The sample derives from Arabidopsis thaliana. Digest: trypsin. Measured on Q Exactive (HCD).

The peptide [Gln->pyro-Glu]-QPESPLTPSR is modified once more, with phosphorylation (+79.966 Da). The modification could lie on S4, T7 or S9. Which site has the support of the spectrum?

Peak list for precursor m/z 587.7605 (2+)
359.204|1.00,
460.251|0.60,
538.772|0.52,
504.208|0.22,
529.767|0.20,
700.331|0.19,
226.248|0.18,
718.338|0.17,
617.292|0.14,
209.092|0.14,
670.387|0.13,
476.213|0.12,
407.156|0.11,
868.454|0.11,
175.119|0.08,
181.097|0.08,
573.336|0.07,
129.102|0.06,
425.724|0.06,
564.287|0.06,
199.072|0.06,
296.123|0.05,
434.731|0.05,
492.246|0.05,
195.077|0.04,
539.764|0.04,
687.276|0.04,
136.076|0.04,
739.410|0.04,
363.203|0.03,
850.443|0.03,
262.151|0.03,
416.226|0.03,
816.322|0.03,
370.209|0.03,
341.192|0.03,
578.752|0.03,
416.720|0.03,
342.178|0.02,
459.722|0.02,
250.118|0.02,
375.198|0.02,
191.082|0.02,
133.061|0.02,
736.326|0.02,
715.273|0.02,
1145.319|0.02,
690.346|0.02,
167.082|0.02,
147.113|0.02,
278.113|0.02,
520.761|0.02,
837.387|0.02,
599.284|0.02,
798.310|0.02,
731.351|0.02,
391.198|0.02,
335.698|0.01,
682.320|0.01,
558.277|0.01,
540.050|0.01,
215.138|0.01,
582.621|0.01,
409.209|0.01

S4 bears the modification, and the peptide is [Gln->pyro-Glu]-QPES[Phospho]PLTPSR. Putting the modification on S4 matches y4 at 460.251, y5 at 573.336 and y6 at 670.387; putting it on T7 does not. The evidence from y3 at 359.204, y4 at 460.251 and y6 at 670.387 fits S4 and not S9.

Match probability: 99%
Marked peaks:
175.119,y1
181.097,a2
191.082,b2-H2O
209.092,b2
215.138,LT internal
262.151,y2
335.698,y6²⁺
341.192,y3-H2O
342.178,y3-NH3
359.204,y3
370.209,y7-H3PO4²⁺
407.156,b4-H3PO4
434.731,y8-H3PO4²⁺
460.251,y4
504.208,b5-H3PO4
538.772,precursor-H3PO4²⁺
573.336,y5
578.752,precursor-H2O²⁺
617.292,b6-H3PO4
670.387,y6
687.276,a6
715.273,b6
718.338,b7-H3PO4
739.410,y7-H3PO4
798.310,b7-H2O
816.322,b7
837.387,y7
868.454,y8-H3PO4